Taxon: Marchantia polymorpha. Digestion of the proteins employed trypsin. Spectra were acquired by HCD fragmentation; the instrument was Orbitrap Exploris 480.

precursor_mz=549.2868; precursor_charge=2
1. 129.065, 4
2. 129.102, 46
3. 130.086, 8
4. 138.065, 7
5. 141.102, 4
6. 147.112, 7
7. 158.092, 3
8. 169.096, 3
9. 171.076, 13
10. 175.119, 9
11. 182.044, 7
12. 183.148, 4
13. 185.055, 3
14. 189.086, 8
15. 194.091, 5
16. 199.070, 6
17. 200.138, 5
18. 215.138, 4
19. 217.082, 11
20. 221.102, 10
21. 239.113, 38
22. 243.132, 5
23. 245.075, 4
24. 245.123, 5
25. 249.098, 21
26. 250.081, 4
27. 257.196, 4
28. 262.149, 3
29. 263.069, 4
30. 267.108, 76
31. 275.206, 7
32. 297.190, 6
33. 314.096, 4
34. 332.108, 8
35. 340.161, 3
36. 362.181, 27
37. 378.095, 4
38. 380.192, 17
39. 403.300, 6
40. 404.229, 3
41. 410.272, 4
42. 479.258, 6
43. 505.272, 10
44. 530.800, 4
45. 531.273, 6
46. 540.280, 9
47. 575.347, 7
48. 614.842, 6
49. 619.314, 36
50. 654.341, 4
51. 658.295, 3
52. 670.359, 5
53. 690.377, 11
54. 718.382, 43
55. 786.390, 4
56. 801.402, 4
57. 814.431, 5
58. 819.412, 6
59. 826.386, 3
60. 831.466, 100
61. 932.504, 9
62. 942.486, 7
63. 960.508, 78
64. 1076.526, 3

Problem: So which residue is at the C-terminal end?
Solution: R, arginine.

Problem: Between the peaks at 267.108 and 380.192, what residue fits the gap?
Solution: The gap is 113.084, which matches leucine or isoleucine (L/I), residue mass 113.084.

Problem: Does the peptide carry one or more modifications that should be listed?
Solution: No.

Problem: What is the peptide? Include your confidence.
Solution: HELVNGSVSR
Estimated confidence: 0.99

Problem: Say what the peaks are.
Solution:
- y1, 175.119
- y2, 262.149
- y5, 505.272
- y6, 619.314
- y7, 718.382
- y8, 831.466
- y9, 960.508
- b2, 267.108
- b3, 380.192
- b4, 479.258
- y1-NH3, 158.092
- y2-NH3, 245.123
- b2-H2O, 249.098
- b3-H2O, 362.181
- a2, 239.113
- parent-H2O^2+, 540.280
- internal EL-CO, 215.138
- internal EL, 243.132

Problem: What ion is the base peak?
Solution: m/z 831.466 is due to y8, that is, the last 8 residues (LVNGSVSR), charge 1+.